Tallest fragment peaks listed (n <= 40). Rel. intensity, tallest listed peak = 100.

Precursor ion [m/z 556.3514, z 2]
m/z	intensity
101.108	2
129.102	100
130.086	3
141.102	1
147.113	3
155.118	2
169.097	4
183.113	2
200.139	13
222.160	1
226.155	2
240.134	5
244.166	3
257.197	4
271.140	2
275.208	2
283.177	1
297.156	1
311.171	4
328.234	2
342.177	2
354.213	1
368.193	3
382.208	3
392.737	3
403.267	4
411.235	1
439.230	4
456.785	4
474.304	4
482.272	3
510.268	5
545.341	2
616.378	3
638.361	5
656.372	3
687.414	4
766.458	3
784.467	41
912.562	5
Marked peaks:
ion	m/z
y1 +K	147.113
y2 +K	275.208
y4 +GA	403.267
y5 +A	474.304
y6 +A	545.341
y7 +A	616.378
y8 +A	687.414
y9 +P	784.467
y9²⁺	392.737
y10 +K	912.562
y10²⁺	456.785
b2 +AK	200.139
b3 +K	328.234
b9	766.458
y1-H2O	129.102
y1-NH3	130.086
y2-H2O	257.197
b2-NH3	183.113
internal PAA	240.134
internal AAAG	271.140
internal PAAA	311.171
internal PAAAA	382.208
internal PAAAAG	439.230
imm K	101.108
Best match: AKKPAAAAGAKK
Estimated confidence: 99%
Next best: none
Modifications: none; Calculated mass: 1110.6873 Da; Precursor mass error: +0.8 ppm; Share of listed intensity explained: 85%; Bonds covered: 10 of 11; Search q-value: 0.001; Residues the ladder does not order: A1-K2

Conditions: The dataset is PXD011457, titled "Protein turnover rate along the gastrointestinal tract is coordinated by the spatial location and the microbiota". In terms of species, the sample is from Mus musculus. The sample: fraction: SAX fraction pH 11. The sample was digested using trypsin. Fragmentation technique: HCD.